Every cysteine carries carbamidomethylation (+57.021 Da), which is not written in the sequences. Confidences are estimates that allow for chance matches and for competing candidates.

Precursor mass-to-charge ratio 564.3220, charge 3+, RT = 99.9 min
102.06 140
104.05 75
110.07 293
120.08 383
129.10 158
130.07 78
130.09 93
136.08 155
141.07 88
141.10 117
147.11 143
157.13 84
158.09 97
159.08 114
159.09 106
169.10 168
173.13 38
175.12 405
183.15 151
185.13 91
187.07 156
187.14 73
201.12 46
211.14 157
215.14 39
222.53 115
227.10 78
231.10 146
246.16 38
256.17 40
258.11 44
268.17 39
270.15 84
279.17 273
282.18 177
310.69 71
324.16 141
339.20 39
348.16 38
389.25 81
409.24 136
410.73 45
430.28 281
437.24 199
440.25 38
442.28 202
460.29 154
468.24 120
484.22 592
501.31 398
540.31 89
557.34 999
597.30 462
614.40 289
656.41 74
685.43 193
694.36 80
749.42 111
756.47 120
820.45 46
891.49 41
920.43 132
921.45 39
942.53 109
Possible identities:
1) GEPLAPALGEAALAALAR	99%
PTMs: none
Molecular formula: C75H127N21O23
Mass error: +1.7 ppm
Cleavages seen: 10 of 17
Protein: Immunity-related GTPase family Q protein (IRGQ, Q8WZA9)
Position in protein: 89-106
Species: Homo sapiens
Neutral mass: 1689.944 Da
Assigned peaks:
m/z 102.06: Imm-E
m/z 158.09: y1-NH3+
m/z 159.08: a2+
m/z 175.12: y1+
m/z 187.07: b2+
m/z 246.16: y2+
m/z 256.17: int(AAL)
m/z 258.11: int(GEA)
m/z 282.18: int(PLA)
m/z 339.20: int(PALG)
m/z 430.28: y4+
m/z 440.25: a5+
m/z 468.24: b5+
m/z 501.31: y5+
m/z 614.40: y6+
m/z 685.43: y7+
m/z 749.42: b8+
m/z 756.47: y8+
m/z 942.53: y10+

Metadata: Origin (species): Homo sapiens. The sample: material: kidney tissue; method: LC-MS/MS, Q Exactive HF. Fragmentation was carried out by HCD.